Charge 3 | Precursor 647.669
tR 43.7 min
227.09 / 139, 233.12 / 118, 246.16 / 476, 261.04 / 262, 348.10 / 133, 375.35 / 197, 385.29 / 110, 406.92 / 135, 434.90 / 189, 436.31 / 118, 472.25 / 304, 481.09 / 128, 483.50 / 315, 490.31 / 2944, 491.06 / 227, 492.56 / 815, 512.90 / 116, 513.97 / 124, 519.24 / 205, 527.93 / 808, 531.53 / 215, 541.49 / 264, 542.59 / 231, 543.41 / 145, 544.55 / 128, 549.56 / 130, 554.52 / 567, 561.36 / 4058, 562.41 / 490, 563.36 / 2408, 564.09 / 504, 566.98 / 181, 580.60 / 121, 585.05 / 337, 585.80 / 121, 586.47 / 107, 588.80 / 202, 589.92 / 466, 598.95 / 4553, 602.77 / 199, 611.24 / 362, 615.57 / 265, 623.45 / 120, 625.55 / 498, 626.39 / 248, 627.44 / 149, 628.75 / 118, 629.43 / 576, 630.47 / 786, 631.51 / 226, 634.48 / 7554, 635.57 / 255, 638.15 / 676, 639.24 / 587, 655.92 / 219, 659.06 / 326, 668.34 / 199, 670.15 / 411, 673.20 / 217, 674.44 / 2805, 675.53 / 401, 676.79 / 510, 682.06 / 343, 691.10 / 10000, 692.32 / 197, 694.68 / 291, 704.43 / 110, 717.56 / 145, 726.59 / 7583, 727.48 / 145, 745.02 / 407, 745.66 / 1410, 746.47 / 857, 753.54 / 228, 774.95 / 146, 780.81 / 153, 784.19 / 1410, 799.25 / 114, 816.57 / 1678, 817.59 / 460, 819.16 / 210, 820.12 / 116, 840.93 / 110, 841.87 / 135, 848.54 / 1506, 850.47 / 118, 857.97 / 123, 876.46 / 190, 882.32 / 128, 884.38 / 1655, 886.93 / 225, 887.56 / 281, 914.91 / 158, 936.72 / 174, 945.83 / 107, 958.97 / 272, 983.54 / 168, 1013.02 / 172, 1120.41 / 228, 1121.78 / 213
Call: IM(ox)KHAGDLTAAAALADEAR (confidence 99%)
Modifications: oxidation on M2
Calculated mass: 1939.9786 Da
Share of listed intensity explained: 74%
Bond coverage: 10 of 18
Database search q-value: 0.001
Precursor neutral mass: 1939.985 Da
Peak identities: 490.31 y4; 561.36 y5 +A; 674.44 y6 +L; 745.66 y7 +A; 816.57 y8 +A; 887.56 y9 +A; 492.56 b9^2; 527.93 b10^2 +A; 563.36 b11^2 +A; 598.95 b12^2 +A; 634.48 b13^2 +A; 691.10 b14^2 +L; 726.59 b15^2 +A; 784.19 b16^2 +D; 848.54 b17^2 +E; 884.38 b18^2 +A; 472.25 y4-18; 562.41 y5+i; 675.53 y6+i; 746.47 y7+i; 817.59 y8+i

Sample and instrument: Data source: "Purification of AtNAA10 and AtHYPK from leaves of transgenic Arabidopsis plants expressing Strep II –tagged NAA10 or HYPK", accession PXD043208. The sample originates from Arabidopsis thaliana. The sample: material: leaf; time: 6 weeks after germination; medium: soil, short-day; extract: Strep-Tactin XT affinity pull-down eluate. Digestion protease: trypsin. Spectra from Q Exactive HF, fragmentation method CID. Fragment masses are of low resolution, good to about 0.5 m/z.